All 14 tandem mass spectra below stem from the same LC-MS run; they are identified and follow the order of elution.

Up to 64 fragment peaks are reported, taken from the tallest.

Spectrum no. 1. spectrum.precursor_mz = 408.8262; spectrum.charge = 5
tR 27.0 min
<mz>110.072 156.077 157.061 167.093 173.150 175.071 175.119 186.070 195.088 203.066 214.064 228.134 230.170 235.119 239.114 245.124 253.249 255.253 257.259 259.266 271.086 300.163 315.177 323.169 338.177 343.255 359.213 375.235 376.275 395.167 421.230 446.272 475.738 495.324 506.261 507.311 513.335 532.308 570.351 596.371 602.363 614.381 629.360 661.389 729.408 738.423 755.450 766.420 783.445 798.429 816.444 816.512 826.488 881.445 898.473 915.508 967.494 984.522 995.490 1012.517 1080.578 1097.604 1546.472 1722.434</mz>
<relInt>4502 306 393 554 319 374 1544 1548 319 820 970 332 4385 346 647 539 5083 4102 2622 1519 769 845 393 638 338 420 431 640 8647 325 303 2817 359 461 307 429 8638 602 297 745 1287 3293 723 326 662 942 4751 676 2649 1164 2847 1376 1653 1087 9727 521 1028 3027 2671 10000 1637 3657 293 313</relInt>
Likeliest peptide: [+229.1629]-YRPHDNLVSDTHK[+229.1629]
Match confidence: 99%
Close rivals: none
Mods: a TMT 6/10/11-plex tag on the N-terminus and a TMT 6/10/11-plex tag on K13
Calculated monoisotopic mass: 2039.0954 Da
Precursor mass error: -0.4 ppm
Labelled peaks:
ion	m/z
immonium H	110.072
int SD-CO	175.071
int SD	203.066
int NL	228.134
whole tag	230.170
int PH	235.119
int TH	239.114
b5 3+	300.163
b6 3+	338.177
y1	376.275
y2-H2O	495.324
y2	513.335
b2-NH3	532.308
y3-H2O	596.371
y3	614.381
b3-NH3	629.360
y4	729.408
a4	755.450
b4-NH3	766.420
b4	783.445
y5-H2O	798.429
y5	816.444
b5-NH3	881.445
b5	898.473
y6	915.508
a6	984.522
b6-NH3	995.490
b6	1012.517

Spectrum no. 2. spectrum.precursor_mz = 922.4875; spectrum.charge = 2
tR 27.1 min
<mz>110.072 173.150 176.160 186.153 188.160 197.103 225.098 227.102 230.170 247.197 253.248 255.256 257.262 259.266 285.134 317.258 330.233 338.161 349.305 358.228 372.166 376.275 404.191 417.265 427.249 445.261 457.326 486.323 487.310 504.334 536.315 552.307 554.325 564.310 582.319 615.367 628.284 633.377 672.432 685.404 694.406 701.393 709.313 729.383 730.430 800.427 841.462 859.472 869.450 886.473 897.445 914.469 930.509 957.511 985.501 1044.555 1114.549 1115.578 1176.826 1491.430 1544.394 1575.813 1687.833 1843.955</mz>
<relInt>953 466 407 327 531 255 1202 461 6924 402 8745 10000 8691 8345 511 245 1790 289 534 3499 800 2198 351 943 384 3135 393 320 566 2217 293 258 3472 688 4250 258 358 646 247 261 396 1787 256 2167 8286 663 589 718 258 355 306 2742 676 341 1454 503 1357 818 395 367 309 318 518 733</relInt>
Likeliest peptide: [+229.1629]-QSHFANAEPEQK[+229.1629]
Match confidence: 99%
Close rivals: none
Mods: a TMT 6/10/11-plex tag on the N-terminus and a TMT 6/10/11-plex tag on K12
Calculated monoisotopic mass: 1842.9630 Da
Precursor mass error: -1.4 ppm
Labelled peaks:
ion	m/z
immonium H	110.072
int SH-CO	197.103
int SH	225.098
int EP	227.102
whole tag	230.170
int HF	285.134
a1	330.233
b1	358.228
int SHF	372.166
y1	376.275
int FANA	404.191
a2	417.265
b2-H2O	427.249
b2	445.261
y2-H2O	486.323
y2-NH3	487.310
y2	504.334
a3	554.325
b3-H2O	564.310
b3	582.319
y3-H2O	615.367
y3	633.377
a4	701.393
b4	729.383
y4	730.430
b5	800.427
y5-H2O	841.462
y5	859.472
a6	886.473
b6-NH3	897.445
b6	914.469
y6	930.509
a7	957.511
b7	985.501
y7	1044.555
b8	1114.549

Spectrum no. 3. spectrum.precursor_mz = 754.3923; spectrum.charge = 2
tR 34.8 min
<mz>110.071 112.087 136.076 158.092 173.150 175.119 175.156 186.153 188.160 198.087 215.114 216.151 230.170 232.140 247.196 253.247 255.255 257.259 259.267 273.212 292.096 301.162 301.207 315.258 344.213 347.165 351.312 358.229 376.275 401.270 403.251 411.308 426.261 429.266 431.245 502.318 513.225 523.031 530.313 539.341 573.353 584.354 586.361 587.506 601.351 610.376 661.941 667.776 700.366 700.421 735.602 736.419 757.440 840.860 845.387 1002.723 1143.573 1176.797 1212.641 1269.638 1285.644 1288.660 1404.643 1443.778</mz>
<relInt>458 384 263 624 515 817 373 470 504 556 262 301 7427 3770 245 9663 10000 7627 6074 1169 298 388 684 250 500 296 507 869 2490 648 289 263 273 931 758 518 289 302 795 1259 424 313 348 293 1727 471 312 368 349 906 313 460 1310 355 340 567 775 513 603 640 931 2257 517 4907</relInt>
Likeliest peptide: [+229.1629]-AGATAVGLSGM[+15.9949]DGR
Match confidence: 99%
Close rivals: none
Mods: a TMT 6/10/11-plex tag on the N-terminus and oxidation on M11
Calculated monoisotopic mass: 1506.7663 Da
Precursor mass error: +2.5 ppm
Labelled peaks:
ion	m/z
immonium R-NH3	112.087
y1-NH3	158.092
y1	175.119
y2-NH3	215.114
whole tag	230.170
y2	232.140
a1	273.212
b1	301.207
y3	347.165
b2	358.229
a3	401.270
b3	429.266
a4	502.318
b4	530.313
a5	573.353
b5	601.351
b6	700.421
b7	757.440
y13-CH4SO	1143.573
b12-CH4SO	1212.641

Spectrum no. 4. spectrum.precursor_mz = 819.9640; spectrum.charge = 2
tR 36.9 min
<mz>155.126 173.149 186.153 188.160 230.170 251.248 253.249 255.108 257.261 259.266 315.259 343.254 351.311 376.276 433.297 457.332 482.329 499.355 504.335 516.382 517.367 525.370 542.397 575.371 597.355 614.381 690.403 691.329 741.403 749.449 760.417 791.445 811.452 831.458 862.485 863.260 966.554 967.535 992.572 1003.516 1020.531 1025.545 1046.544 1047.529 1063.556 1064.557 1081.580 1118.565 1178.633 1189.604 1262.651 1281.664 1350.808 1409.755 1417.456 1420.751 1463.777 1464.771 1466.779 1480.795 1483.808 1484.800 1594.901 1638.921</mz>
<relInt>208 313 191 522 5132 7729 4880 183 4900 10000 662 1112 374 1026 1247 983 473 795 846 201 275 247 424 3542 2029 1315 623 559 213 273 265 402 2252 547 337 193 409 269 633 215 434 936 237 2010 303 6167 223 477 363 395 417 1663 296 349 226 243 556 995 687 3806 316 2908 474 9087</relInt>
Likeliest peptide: [+229.1629]-IRDYATDAAGK[+229.1629]
Match confidence: 99%
Close rivals: none
Mods: a TMT 6/10/11-plex tag on the N-terminus and a TMT 6/10/11-plex tag on K11
Calculated monoisotopic mass: 1637.9143 Da
Precursor mass error: -0.5 ppm
Labelled peaks:
ion	m/z
whole tag	230.170
a1	315.259
b1	343.254
y1	376.276
y2	433.297
b2-NH3	482.329
b2	499.355
y3	504.335
y4	575.371
b3-NH3	597.355
b3	614.381
y5	690.403
b4-NH3	760.417
y6	791.445
p-NH3 2+	811.452
b5-NH3	831.458
y7	862.485
y8	1025.545
b7-H2O	1046.544
b7-NH3	1047.529
b7	1064.557
b8-NH3	1118.565
b9-NH3	1189.604
p	1638.921

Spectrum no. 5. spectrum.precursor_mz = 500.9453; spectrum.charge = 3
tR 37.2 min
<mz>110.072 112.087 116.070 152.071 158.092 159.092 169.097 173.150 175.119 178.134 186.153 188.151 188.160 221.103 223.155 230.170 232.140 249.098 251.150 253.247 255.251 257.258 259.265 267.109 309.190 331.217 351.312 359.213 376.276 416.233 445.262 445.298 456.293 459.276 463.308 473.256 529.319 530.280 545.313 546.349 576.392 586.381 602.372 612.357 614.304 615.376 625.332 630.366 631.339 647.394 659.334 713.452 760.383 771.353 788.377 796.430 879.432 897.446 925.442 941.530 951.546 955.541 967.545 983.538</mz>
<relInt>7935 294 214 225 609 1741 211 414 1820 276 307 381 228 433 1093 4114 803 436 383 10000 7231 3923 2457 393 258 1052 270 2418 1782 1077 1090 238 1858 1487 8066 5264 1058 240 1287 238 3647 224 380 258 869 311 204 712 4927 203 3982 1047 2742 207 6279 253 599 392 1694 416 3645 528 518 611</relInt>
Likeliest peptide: [+229.1629]-ENWEHISK[+229.1629]
Match confidence: 99%
Close rivals: none
Mods: a TMT 6/10/11-plex tag on the N-terminus and a TMT 6/10/11-plex tag on K8
Calculated monoisotopic mass: 1499.8138 Da
Precursor mass error: +0.2 ppm
Labelled peaks:
ion	m/z
immonium H	110.072
immonium W	159.092
y2-H2O 2+	223.155
whole tag	230.170
int EH-H2O	249.098
int HI	251.150
int EH	267.109
a1	331.217
b1	359.213
y1	376.276
a2	445.262
y2-H2O	445.298
y2	463.308
b2	473.256
y3	576.392
a3	631.339
b3	659.334
y4	713.452
a4	760.383
b4-NH3	771.353
b4	788.377
a5	897.446
b5	925.442

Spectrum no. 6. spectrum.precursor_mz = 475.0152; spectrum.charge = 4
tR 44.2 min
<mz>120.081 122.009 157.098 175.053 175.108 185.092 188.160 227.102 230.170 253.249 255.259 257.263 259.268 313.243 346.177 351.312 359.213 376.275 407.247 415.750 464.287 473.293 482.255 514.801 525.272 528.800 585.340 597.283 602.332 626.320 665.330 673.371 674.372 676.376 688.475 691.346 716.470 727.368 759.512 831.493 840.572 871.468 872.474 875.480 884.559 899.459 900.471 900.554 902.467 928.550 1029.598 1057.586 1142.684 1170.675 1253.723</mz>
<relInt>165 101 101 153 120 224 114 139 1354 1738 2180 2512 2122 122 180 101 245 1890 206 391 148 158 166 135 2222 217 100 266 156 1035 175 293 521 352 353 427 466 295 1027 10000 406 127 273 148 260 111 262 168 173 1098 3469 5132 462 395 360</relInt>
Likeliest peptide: [+229.1629]-EK[+229.1629]DPELTTC[+45.9877]K[+229.1629]
Match confidence: 90%
Close rivals: none
Labelled peaks:
ion	m/z
int PE	227.102
whole tag	230.170
b1	359.213
y1	376.275
b3-H2O 2+	407.247
int K[+229.1629]D	473.293
y2	525.272
y3	626.320
a2	688.475
b2	716.470
y4	727.368
b3	831.493
a4	900.554
b4	928.550
a5	1029.598
b5	1057.586
a6	1142.684
b6	1170.675
b7-H2O	1253.723

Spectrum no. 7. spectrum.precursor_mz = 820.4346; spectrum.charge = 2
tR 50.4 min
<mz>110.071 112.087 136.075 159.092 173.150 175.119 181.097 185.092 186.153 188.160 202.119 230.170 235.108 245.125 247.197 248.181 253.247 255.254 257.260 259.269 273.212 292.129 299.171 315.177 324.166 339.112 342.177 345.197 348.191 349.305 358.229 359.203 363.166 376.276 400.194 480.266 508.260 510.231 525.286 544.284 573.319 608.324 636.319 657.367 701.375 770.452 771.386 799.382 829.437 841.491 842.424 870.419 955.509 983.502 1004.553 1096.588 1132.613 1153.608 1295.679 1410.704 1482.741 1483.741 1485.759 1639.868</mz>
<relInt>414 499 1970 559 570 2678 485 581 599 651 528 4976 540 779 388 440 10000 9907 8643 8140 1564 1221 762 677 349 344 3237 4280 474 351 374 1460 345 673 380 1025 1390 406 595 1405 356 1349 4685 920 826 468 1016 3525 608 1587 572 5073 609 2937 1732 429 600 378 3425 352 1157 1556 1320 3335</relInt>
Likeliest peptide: [+229.1629]-DYQYALIGQPSR
Match confidence: 99%
Close rivals: none
Mods: a TMT 6/10/11-plex tag on the N-terminus
Calculated monoisotopic mass: 1638.8569 Da
Precursor mass error: -1.3 ppm
Labelled peaks:
ion	m/z
immonium R-NH3	112.087
immonium Y	136.075
y1	175.119
whole tag	230.170
y2-NH3	245.125
int IGQ	299.171
y3-NH3	342.177
b1	345.197
int YAL	348.191
y3	359.203
int QYA	363.166
a2	480.266
b2	508.260
y5	544.284
a3	608.324
b3	636.319
y6	657.367
y7	770.452
a4	771.386
b4	799.382
y8	841.491
a5	842.424
b5	870.419
a6	955.509
b6	983.502
y9	1004.553
b7	1096.588
y10	1132.613
b8	1153.608
y11	1295.679
p	1639.868

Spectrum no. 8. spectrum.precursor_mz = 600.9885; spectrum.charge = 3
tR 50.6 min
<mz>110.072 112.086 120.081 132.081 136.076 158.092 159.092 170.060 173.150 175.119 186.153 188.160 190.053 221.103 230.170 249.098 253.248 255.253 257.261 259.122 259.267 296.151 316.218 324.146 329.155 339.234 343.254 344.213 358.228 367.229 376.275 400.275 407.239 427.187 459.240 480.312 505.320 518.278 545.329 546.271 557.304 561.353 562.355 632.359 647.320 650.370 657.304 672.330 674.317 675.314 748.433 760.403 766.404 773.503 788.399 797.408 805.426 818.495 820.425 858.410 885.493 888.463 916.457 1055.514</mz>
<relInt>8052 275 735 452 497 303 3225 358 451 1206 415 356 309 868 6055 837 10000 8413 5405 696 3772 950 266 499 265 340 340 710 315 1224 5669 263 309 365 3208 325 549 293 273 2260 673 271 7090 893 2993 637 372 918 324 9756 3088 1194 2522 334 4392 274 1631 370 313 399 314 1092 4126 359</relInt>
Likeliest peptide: [+229.1629]-NDSELQHWWK[+229.1629]
Match confidence: 99%
Close rivals: none
Mods: a TMT 6/10/11-plex tag on the N-terminus and a TMT 6/10/11-plex tag on K10
Calculated monoisotopic mass: 1799.9361 Da
Precursor mass error: +4.2 ppm
Labelled peaks:
ion	m/z
immonium H	110.072
immonium W	159.092
whole tag	230.170
int HW-CO	296.151
a1	316.218
int HW	324.146
b1	344.213
y1	376.275
b2	459.240
a3	518.278
y2-NH3	545.329
b3	546.271
y2	562.355
a4	647.320
b4-H2O	657.304
b4	675.314
y3	748.433
a5	760.403
b5	788.399
y4	885.493
a6	888.463
b6	916.457

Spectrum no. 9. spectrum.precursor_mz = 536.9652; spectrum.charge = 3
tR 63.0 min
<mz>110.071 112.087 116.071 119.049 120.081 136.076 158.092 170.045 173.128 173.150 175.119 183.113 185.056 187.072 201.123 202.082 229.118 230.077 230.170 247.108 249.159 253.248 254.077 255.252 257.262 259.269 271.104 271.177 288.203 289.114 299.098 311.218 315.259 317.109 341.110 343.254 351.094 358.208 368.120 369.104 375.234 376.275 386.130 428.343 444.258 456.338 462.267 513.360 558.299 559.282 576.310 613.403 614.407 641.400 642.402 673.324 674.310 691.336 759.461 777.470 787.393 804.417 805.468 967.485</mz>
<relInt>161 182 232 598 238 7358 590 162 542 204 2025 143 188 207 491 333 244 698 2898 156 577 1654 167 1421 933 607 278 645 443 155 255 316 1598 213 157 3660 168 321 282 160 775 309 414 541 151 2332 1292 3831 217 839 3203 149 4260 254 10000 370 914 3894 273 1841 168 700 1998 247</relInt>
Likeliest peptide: [+229.1629]-LLGEYLDNSSIR
Match confidence: 99%
Close rivals: none
Mods: a TMT 6/10/11-plex tag on the N-terminus
Calculated monoisotopic mass: 1607.8722 Da
Precursor mass error: +1.0 ppm
Labelled peaks:
ion	m/z
immonium R-NH3	112.087
immonium Y	136.076
y1-NH3	158.092
int SI-CO	173.128
y1	175.119
int SI-H2O	183.113
int GE	187.072
int SI	201.123
int NS	202.082
int LD	229.118
int DN	230.077
whole tag	230.170
int NSS-H2O	271.104
y2-NH3	271.177
y2	288.203
int NSS	289.114
int DNS-H2O	299.098
a1	315.259
int DNS	317.109
b1	343.254
y3-NH3	358.208
y3	375.234
a2	428.343
y4-H2O	444.258
b2	456.338
y4	462.267
b3	513.360
y5-H2O	558.299
y5-NH3	559.282
y5	576.310
a4	614.407
b4	642.402
y6-H2O	673.324
y6-NH3	674.310
y6	691.336
a5	777.470
y7-NH3	787.393
y7	804.417
b5	805.468
y8	967.485

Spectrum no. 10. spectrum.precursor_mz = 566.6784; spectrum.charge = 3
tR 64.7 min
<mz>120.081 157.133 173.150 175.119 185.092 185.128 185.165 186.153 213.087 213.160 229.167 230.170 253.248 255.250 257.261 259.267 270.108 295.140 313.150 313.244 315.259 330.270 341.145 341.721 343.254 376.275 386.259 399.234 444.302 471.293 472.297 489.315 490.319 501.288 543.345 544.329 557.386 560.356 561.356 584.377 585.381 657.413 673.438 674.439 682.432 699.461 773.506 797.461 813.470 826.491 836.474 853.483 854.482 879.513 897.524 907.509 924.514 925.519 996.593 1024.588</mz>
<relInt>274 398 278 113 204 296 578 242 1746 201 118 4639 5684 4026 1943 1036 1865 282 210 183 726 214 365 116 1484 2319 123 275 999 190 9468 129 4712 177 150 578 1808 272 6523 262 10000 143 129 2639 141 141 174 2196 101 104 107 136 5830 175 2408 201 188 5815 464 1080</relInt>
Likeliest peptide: [+229.1629]-LEIPDGAVIANK[+229.1629]
Match confidence: 99%
Close rivals: none
Mods: a TMT 6/10/11-plex tag on the N-terminus and a TMT 6/10/11-plex tag on K12
Calculated monoisotopic mass: 1697.0129 Da
Precursor mass error: +0.3 ppm
Labelled peaks:
ion	m/z
int IA-CO	157.133
int PD-CO	185.092
int IA	185.128
int VI-CO	185.165
int PD	213.087
int VI	213.160
whole tag	230.170
int PDG	270.108
a1	315.259
int PDGA	341.145
b1	343.254
y1	376.275
a2	444.302
b2	472.297
y2	490.319
y3-H2O	543.345
y3-NH3	544.329
a3	557.386
y3	561.356
b3	585.381
y4-NH3	657.413
y4	674.439
b4	682.432
y5	773.506
b5	797.461
a6	826.491
b6-H2O	836.474
b6	854.482
a7	897.524
b7-H2O	907.509
b7	925.519
a8	996.593
b8	1024.588

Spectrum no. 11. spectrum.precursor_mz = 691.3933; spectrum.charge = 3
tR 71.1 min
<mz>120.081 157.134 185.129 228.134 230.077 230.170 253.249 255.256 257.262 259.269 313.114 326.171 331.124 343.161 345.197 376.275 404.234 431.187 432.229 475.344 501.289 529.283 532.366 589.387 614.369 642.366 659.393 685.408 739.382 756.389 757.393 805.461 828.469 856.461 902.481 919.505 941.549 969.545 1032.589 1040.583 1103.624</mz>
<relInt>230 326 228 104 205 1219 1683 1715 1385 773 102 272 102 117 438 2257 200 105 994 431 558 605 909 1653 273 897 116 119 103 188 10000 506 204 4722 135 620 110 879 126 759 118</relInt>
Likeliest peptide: [+229.1629]-DSPLDVIAINDTGGVK[+229.1629]
Match confidence: 99%
Close rivals: none
Mods: a TMT 6/10/11-plex tag on the N-terminus and a TMT 6/10/11-plex tag on K16
Calculated monoisotopic mass: 2071.1567 Da
Precursor mass error: +0.7 ppm
Labelled peaks:
ion	m/z
int IA-CO	157.134
int IA	185.129
int IN	228.134
int ND	230.077
whole tag	230.170
int NDT-H2O	313.114
int PLD	326.171
int NDT	331.124
int IND	343.161
b1	345.197
y1	376.275
a2	404.234
b2	432.229
y2	475.344
a3	501.289
b3	529.283
y3	532.366
y4	589.387
a4	614.369
b4	642.366
b5-H2O	739.382
b5	757.393
y6	805.461
a6	828.469
b6	856.461
y7-NH3	902.481
y7	919.505
a7	941.549
b7	969.545
y8	1032.589
b8	1040.583
y9	1103.624

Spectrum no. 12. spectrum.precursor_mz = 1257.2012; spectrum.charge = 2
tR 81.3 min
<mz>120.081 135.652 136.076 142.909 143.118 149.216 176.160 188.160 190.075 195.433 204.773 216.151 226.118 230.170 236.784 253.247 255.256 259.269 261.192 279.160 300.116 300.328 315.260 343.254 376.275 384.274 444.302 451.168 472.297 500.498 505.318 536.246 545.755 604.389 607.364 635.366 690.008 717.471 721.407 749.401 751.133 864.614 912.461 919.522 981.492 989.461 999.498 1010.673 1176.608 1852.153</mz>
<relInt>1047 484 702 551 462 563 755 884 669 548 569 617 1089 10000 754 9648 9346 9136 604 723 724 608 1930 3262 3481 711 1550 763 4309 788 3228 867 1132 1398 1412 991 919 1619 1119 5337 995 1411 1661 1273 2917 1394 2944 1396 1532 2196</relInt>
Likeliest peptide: [+229.1629]-LEYNYSIVGGVGISDIVEK[+229.1629]
Match confidence: 99%
Close rivals: none
Mods: a TMT 6/10/11-plex tag on the N-terminus and a TMT 6/10/11-plex tag on K19
Calculated monoisotopic mass: 2512.3831 Da
Precursor mass error: +1.9 ppm
Labelled peaks:
ion	m/z
immonium Y	136.076
whole tag	230.170
a1	315.260
b1	343.254
y1	376.275
a2	444.302
b2	472.297
y2	505.318
y3	604.389
a3	607.364
b3	635.366
y4	717.471
a4	721.407
b4	749.401
b5	912.461
y6	919.522
b6-H2O	981.492
b6	999.498

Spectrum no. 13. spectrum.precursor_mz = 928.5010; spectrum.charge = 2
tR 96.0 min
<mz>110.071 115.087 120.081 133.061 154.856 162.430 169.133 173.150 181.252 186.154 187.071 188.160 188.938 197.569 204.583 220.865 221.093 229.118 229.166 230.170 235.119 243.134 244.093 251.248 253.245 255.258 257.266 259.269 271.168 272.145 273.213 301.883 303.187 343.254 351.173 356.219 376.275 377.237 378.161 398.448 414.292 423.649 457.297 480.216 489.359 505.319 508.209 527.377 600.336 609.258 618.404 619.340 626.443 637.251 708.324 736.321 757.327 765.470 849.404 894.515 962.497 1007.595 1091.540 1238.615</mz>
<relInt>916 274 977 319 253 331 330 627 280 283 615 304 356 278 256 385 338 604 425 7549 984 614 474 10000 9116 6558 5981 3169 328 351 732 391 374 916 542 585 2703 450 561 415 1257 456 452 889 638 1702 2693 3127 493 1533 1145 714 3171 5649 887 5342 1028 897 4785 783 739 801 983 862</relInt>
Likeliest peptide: [+229.1629]-C[+45.9877]EEVLLEFIEK[+229.1629]
Match confidence: 90%
Close rivals: none
Labelled peaks:
ion	m/z
immonium F	120.081
whole tag	230.170
a1	351.173
int LLE	356.219
y1	376.275
a2	480.216
y2	505.319
b2	508.209
a3	609.258
y3	618.404
b3	637.251
a4	708.324
b4	736.321
y4	765.470
b5	849.404
y5	894.515
b6	962.497
y6	1007.595
b7	1091.540

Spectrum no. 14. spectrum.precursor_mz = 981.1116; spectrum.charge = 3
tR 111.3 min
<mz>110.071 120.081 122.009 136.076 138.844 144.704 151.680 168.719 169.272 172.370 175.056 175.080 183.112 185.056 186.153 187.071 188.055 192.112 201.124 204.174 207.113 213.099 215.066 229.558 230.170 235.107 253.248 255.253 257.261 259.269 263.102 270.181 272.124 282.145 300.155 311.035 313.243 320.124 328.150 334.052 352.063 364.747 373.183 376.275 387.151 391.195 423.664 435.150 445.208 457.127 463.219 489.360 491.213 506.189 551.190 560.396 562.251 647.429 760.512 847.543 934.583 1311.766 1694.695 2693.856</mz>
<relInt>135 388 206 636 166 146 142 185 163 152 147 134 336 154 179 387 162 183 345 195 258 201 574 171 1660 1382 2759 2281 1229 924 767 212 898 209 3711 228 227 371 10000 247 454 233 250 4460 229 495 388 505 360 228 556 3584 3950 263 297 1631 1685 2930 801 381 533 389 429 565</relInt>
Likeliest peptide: [+42.0106]-GDLYALDFDGVIC[+45.9877]DSC[+45.9877]GESSLSALK[+229.1629]
Match confidence: 90%
Close rivals: none
Labelled peaks:
ion	m/z
immonium F	120.081
immonium Y	136.076
int SL-H2O	183.112
a2	187.071
int SL	201.124
int YA-CO	207.113
b2	215.066
whole tag	230.170
int YA	235.107
int DF	263.102
int GVI	270.181
int DGV	272.124
a3	300.155
int FDG	320.124
b3	328.150
int C[+45.9877]DS-H2O	334.052
int C[+45.9877]DS	352.063
y1	376.275
int DFDG	435.150
a4	463.219
y2	489.360
b4	491.213
y3	560.396
b5	562.251
y4	647.429
y5	760.512
y6	847.543
y7	934.583

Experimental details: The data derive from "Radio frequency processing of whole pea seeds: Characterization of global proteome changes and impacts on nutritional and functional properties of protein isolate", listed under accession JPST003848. The sample comes from Lathyrus oleraceus subsp. oleraceus. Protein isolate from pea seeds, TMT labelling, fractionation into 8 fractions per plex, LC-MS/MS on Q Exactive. Recorded for this sample: material: seed protein isolate. Digestion was done with trypsin. The instrument was Q Exactive.